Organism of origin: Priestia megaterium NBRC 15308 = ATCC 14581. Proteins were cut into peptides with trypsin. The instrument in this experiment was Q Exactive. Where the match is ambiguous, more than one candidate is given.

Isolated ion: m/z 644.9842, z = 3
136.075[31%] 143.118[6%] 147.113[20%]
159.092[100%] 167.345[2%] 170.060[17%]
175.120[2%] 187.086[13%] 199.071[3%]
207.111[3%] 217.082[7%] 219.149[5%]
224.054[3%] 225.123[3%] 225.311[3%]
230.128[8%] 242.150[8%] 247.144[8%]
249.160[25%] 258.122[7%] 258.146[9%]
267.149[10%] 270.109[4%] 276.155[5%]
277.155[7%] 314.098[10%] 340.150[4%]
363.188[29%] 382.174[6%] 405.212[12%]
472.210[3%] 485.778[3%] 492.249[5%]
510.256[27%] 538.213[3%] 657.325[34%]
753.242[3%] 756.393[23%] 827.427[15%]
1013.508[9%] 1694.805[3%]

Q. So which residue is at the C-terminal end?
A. K = lysine.

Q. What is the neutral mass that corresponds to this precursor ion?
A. Result 1931.931 Da; calc: (m/z − 1.00728) × 3.

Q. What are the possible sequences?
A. YLQLDDTAWAVFFSEK 99%

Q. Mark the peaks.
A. {"y1": 147.113, "y2": 276.155, "y3": 363.188, "y4": 510.256, "y5": 657.325, "y6": 756.393, "y7": 827.427, "y8": 1013.508, "b2": 277.155, "b3": 405.212, "y2-H2O": 258.146, "y4-H2O": 492.249, "a2": 249.160, "int. DT-H2O": 199.071, "int. DT": 217.082, "int. VF-CO": 219.149, "int. AW-CO": 230.128, "int. LQ": 242.150, "int. VF": 247.144, "int. AW": 258.122, "int. FFS": 382.174, "imm(Y)": 136.075, "imm(W)": 159.092}

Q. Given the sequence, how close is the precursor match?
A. Theoretical m/z = 644.9841, thus error = +0.1 ppm.

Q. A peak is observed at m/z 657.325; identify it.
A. m/z 657.325 corresponds to y5, i.e. the last 5 residues (FFSEK), charge 1+.

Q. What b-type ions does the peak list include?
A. b2 and b3.